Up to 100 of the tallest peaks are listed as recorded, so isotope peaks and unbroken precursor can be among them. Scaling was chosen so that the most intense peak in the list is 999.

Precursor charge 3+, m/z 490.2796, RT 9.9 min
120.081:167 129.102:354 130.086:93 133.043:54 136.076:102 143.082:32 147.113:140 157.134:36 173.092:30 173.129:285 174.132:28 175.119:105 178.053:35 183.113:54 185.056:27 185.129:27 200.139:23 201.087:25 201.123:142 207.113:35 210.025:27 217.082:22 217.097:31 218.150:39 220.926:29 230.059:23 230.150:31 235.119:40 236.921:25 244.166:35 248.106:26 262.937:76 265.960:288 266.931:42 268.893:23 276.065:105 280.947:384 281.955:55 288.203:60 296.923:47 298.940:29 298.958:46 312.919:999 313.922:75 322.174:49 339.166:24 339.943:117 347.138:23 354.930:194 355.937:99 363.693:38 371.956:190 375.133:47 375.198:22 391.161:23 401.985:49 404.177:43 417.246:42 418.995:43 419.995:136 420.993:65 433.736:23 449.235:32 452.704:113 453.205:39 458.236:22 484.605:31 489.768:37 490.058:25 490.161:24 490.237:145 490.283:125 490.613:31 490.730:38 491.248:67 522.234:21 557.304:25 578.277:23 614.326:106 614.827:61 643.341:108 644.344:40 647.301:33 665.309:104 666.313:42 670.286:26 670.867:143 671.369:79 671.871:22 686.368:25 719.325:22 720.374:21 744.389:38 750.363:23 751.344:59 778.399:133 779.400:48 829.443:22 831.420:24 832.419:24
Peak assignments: 175.119 y1, 288.203 y2, 417.246 y3, 829.443 y7, 557.304 y9(2+), 614.326 y10(2+), 670.867 y11(2+), 484.605 p-NH3(3+), 490.283 p(3+), 490.613 p(3+)+i, 614.827 y10(2+)+i, 671.369 y11(2+)+i, 671.871 y11(2+)+2i
What it could be:
1) KLNQRPTVDELR [good, 90%]
Calculated mass: 1467.8158 Da
Mass error: +0.8 ppm
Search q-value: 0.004
Measured neutral mass: 1467.817 Da
Order not fixed by the main ion series: Q4-R5, P6-D9

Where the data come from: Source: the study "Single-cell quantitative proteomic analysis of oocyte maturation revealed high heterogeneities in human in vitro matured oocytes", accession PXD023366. The sample originates from Homo sapiens. Sample conditions: material: oocyte (single cell); time: germinal vesicle stage; treatment: none (immature). Proteolysis was carried out with trypsin. Acquired on Q Exactive HF with HCD.